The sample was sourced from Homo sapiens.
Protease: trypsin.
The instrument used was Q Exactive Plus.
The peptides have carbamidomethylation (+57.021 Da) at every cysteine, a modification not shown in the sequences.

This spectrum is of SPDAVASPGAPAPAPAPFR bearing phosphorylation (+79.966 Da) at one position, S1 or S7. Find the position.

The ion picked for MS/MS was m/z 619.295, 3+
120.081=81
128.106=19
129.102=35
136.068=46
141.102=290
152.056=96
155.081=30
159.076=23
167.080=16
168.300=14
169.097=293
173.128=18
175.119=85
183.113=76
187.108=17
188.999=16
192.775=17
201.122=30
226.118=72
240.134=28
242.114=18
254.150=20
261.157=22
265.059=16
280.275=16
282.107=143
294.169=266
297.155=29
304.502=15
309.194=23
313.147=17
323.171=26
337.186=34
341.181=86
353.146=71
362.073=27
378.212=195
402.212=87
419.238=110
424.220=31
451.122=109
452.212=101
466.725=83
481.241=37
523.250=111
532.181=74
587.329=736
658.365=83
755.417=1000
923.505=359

The peptide is S(ph)PDAVASPGAPAPAPAPFR, with the modification on S1. Fits S1, not S7: b2 at 265.059 and b4 at 451.122.

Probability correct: 99%
Fragment ions:
- 175.119: y1
- 419.238: y3
- 587.329: y5
- 294.169: y5++
- 658.365: y6
- 755.417: y7
- 378.212: y7++
- 923.505: y9
- 265.059: b2
- 451.122: b4
- 402.212: y3-NH3
- 167.080: b2-H3PO4
- 282.107: b3-H3PO4
- 362.073: b3-H2O
- 353.146: b4-H3PO4
- 452.212: b5-H3PO4
- 532.181: b5-H2O
- 523.250: b6-H3PO4
- 141.102: int(AP-CO)
- 155.081: int(PG)
- 159.076: int(AS)
- 169.097: int(AP)
- 226.118: int(PGA)
- 240.134: int(APA)
- 242.114: int(SPG)
- 297.155: int(GAPA)
- 323.171: int(PGAP)
- 337.186: int(APAP)
- 120.081: imm(F)